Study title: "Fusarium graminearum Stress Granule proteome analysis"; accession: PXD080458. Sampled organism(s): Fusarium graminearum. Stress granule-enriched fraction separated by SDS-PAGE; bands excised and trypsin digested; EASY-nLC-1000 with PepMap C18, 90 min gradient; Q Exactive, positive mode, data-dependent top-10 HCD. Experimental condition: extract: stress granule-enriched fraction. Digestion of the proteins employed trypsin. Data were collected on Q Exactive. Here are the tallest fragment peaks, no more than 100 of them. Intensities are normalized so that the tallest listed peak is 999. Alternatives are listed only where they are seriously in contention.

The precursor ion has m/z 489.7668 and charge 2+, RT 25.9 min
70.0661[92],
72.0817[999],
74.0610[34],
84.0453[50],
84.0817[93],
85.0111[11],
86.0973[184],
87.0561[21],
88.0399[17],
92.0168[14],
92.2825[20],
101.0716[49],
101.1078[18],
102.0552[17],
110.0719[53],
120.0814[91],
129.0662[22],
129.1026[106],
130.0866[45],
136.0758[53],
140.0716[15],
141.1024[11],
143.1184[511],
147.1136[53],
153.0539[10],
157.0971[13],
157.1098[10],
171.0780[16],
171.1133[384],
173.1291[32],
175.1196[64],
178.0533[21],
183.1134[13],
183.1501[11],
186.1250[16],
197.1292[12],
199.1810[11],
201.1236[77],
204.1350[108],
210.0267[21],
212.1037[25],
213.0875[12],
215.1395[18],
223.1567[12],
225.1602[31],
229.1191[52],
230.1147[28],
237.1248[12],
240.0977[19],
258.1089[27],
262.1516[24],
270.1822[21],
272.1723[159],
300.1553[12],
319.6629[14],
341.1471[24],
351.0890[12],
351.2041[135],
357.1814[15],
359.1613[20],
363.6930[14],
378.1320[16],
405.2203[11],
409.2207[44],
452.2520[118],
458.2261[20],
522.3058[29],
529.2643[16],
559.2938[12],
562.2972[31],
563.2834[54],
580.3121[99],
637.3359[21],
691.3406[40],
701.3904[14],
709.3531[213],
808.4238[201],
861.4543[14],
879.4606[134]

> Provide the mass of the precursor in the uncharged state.
A neutral mass of 977.519 Da follows from (m/z − 1.00728) × 2.

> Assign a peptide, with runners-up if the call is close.
VAVEQTFGK
Probability: 99%

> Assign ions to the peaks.
147.1136 is y1, 204.1350 is y2, 351.2041 is y3, 452.2520 is y4, 580.3121 is y5, 709.3531 is y6, 808.4238 is y7, 879.4606 is y8, 171.1133 is b2, 270.1822 is b3, 129.1026 is y1-H2O, 130.0866 is y1-NH3, 186.1250 is y2-H2O, 562.2972 is y5-H2O, 563.2834 is y5-NH3, 691.3406 is y6-H2O, 861.4543 is y8-H2O, 143.1184 is a2, 201.1236 is int(VE-CO), 212.1037 is int(QT-H2O), 229.1191 is int(VE), 230.1147 is int(QT), 240.0977 is int(EQ-H2O), 258.1089 is int(EQ), 300.1553 is int(AVE), 357.1814 is int(VEQ), 458.2261 is int(VEQT), 72.0817 is imm V, 74.0610 is imm T, 84.0453 is imm E-H2O, 84.0817 is imm K-NH3, 101.0716 is imm Q, 101.1078 is imm K, 102.0552 is imm E, 120.0814 is imm F

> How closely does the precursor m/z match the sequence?
The calculated m/z comes out at 489.7664, for an error of +0.9 ppm.

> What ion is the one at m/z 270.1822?
m/z: 270.1822 | Ion: b3 | Description: the first 3 residues (VAV), charge 1+

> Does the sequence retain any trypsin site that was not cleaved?
Missed cleavages: none.